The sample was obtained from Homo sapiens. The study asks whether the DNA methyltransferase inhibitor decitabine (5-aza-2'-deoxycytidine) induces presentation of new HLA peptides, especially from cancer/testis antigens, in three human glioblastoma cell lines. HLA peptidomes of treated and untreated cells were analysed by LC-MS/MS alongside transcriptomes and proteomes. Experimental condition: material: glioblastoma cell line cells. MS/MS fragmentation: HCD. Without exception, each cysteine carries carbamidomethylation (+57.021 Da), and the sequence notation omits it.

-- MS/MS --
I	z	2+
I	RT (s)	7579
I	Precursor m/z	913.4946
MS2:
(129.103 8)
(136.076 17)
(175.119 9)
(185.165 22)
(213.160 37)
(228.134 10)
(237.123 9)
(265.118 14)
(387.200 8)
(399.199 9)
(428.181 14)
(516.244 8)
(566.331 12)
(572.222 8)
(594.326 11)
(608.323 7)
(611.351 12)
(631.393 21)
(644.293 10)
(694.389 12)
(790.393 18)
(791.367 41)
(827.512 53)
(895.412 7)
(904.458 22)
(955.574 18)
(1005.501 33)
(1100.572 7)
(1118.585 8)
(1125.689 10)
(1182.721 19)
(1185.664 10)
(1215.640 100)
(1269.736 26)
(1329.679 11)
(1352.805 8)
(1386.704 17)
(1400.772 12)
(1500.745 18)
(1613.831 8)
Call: LVINGNPITIFQERDP
Estimated confidence: almost certain, 99%
Elemental formula: C82H132N22O25 | Theoretical neutral mass: 1824.9734 Da | Precursor mass error: +0.7 ppm | Bond coverage: 12 of 15 | Taxon: Homo sapiens | Observed mass: 1824.975 Da | Order not fixed by the main ion series: L1-V2, R14-P16
Explained peaks:
m/z 387.200: y(3)+
m/z 516.244: y(4)+
m/z 644.293: y(5)+
m/z 791.367: y(6)+
m/z 904.458: y(7)+
m/z 1005.501: y(8)+
m/z 1118.585: y(9)+
m/z 1215.640: y(10)+
m/z 608.323: y(10)++
m/z 1329.679: y(11)+
m/z 1386.704: y(12)+
m/z 1500.745: y(13)+
m/z 1613.831: y(14)+
m/z 213.160: b(2)+
m/z 611.351: b(6)+
m/z 1100.572: y(9)-H2O+
m/z 594.326: b(6)-NH3+
m/z 185.165: a(2)+
m/z 228.134: internal IN
m/z 399.199: internal INGN